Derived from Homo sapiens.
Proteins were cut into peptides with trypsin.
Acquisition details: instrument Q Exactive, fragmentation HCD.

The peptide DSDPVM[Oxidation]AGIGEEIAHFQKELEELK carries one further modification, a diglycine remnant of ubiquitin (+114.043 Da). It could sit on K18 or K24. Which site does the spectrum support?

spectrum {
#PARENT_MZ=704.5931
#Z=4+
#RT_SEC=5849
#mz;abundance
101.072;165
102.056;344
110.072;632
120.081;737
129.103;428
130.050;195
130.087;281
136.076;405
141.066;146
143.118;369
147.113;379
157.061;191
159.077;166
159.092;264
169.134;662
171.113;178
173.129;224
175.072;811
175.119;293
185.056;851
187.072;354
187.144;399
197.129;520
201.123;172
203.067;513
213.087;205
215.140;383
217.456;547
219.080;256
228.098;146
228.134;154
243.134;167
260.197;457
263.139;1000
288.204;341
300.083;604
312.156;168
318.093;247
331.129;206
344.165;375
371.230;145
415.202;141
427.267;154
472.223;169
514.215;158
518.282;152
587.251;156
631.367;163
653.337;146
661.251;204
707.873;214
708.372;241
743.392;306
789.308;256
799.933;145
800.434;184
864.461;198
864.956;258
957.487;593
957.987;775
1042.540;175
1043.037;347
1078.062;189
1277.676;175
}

Ion(s) y(1)+ at 147.113, y(2)+ at 260.197 and y(5)+ at 631.367: match for K18, no match for K24. So it is K18: DSDPVM[Oxidation]AGIGEEIAHFQK[GG]ELEELK.

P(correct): 0.99
Peaks accounted for: 147.11 (y(1)+) | 260.20 (y(2)+) | 518.28 (y(4)+) | 631.37 (y(5)+) | 1277.68 (y(9)+) | 707.87 (y(10)++) | 743.39 (y(11)++) | 799.93 (y(12)++) | 864.46 (y(13)++) | 957.49 (y(15)++) | 1042.54 (y(17)++) | 1078.06 (y(18)++) | 203.07 (b(2)+) | 318.09 (b(3)+) | 514.22 (b(5)+) | 661.25 (b(6)+) | 789.31 (b(8)+) | 129.10 (y(1)-H2O+) | 130.09 (y(1)-NH3+) | 371.23 (y(3)-H2O+) | 185.06 (b(2)-H2O+) | 300.08 (b(3)-H2O+) | 175.07 (a(2)+) | 143.12 (internal GI-CO) | 159.08 (internal GE-CO) | 169.13 (internal PV-CO) | 171.11 (internal GI) | 187.07 (internal GE) | 197.13 (internal PV) | 213.09 (internal DP) | 215.14 (internal EI-CO) | 219.08 (internal M[Oxidation]A) | 228.13 (internal GIG) | 243.13 (internal EI) | 312.16 (internal DPV) | 344.17 (internal PVM[Oxidation]) | 415.20 (internal PVM[Oxidation]A) | 472.22 (internal PVM[Oxidation]AG) | 101.07 (Imm-Q) | 102.06 (Imm-E) | 110.07 (Imm-H) | 120.08 (Imm-F) | 708.37 (y(10)++ isotope) | 800.43 (y(12)++ isotope) | 864.96 (y(13)++ isotope) | 957.99 (y(15)++ isotope) | 1043.04 (y(17)++ isotope)